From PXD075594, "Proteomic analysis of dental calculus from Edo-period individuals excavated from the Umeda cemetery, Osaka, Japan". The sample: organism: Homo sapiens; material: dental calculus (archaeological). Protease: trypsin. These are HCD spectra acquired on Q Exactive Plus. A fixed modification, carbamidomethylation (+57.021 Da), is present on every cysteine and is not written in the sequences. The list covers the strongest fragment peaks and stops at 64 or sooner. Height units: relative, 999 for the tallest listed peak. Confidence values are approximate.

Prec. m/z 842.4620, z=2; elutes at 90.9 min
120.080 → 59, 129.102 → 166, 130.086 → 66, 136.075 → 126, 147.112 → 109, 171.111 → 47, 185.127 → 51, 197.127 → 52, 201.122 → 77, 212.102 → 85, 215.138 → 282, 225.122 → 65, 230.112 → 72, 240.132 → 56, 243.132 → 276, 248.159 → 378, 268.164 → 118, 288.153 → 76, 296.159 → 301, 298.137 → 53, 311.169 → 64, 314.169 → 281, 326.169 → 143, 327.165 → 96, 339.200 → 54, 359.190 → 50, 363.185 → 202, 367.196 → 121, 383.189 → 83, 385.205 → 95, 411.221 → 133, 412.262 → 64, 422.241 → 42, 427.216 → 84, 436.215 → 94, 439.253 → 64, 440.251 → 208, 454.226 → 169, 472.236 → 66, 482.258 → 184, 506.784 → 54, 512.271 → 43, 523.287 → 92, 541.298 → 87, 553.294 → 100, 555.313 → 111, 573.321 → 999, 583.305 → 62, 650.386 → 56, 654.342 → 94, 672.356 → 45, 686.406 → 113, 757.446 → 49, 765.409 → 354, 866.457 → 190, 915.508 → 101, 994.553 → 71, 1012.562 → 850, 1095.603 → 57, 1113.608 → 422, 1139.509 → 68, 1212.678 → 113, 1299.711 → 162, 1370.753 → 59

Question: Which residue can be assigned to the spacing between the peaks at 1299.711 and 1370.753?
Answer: Measured gap 71.042 versus residue mass 71.037: a match to alanine (A).

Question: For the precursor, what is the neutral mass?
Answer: Subtract 1.00728 from the m/z and multiply the result by 2: 1682.909 Da.

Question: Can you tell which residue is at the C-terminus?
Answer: K = lysine.

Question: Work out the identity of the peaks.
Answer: 147.112 = y1, 248.159 = y2, 363.185 = y3, 573.321 = y5, 686.406 = y6, 757.446 = y7, 915.508 = y9, 1012.562 = y10, 506.784 = y10++, 1113.608 = y11, 1212.678 = y12, 1299.711 = y13, 1370.753 = y14, 243.132 = b2, 314.169 = b3, 385.205 = b4, 472.236 = b5, 672.356 = b7, 129.102 = y1-H2O, 130.086 = y1-NH3, 555.313 = y5-H2O, 994.553 = y10-H2O, 1095.603 = y11-H2O, 225.122 = b2-H2O, 296.159 = b3-H2O, 367.196 = b4-H2O, 454.226 = b5-H2O, 553.294 = b6-H2O, 654.342 = b7-H2O, 215.138 = a2, 185.127 = internal LA, 201.122 = internal VT, 212.102 = internal AAS-H2O, 230.112 = internal AAS, 288.153 = internal SVT, 326.169 = internal PLD, 327.165 = internal PGTA, 359.190 = internal ASVT, 427.216 = internal PLDT, 439.253 = internal LPLD, 440.251 = internal PGTAL

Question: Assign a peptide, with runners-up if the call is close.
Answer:
- ELAASVTPGTALPLDTK	99%

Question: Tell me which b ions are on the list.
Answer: b2, b3, b4, b5 and b7.